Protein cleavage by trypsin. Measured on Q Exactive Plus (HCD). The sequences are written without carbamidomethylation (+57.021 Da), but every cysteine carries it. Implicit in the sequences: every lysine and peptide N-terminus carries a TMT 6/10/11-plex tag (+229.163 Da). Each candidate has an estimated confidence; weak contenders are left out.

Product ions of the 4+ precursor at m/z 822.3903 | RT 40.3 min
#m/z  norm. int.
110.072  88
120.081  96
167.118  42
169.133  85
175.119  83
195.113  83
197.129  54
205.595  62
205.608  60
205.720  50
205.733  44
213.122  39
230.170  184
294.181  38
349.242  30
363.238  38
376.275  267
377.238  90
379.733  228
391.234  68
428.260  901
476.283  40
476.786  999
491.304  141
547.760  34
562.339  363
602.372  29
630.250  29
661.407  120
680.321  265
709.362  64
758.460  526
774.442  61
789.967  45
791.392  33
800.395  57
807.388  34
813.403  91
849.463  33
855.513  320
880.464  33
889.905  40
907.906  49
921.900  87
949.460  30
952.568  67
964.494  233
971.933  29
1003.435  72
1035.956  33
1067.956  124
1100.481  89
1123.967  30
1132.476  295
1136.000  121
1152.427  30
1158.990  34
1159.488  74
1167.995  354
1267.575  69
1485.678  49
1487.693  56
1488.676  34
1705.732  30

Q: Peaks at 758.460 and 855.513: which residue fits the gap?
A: The match is proline (P): gap 97.053, residue mass 97.053.

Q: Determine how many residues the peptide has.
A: Residue count: 26.

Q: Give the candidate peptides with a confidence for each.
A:
1) SMTGGQGTFAM(ox)EFDHYEEAPPPVADK	probable

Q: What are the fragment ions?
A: 110.072 -> imm. H | 120.081 -> imm. F | 167.118 -> internal-PP-CO | 169.133 -> internal-PV-CO | 195.113 -> internal-PP | 197.129 -> internal-PV | 230.170 -> cleaved tag | 294.181 -> internal-PPV | 376.275 -> y1 | 379.733 -> y5(2+) | 391.234 -> internal-PPPV | 428.260 -> y6(2+) | 476.786 -> y7(2+) | 491.304 -> y2 | 562.339 -> y3 | 661.407 -> y4 | 758.460 -> y5 | 791.392 -> b6 | 855.513 -> y6 | 921.900 -> b15(2+) | 949.460 -> b8 | 952.568 -> y7 | 1003.435 -> b16(2+) | 1067.956 -> b17(2+) | 1123.967 -> b18-NH3(2+) | 1132.476 -> b18(2+) | 1158.990 -> b19-H2O(2+) | 1159.488 -> b19-NH3(2+) | 1167.995 -> b19(2+) | 1485.678 -> y25(2+) | 1705.732 -> b14
Probably co-isolated: FGGTSVADLTCMR, charge 2, m/z 822.41; its peaks: 175.119 -> y1 | 680.321 -> y5 | 849.463 -> b7 | 964.494 -> b8 | 1267.575 -> y12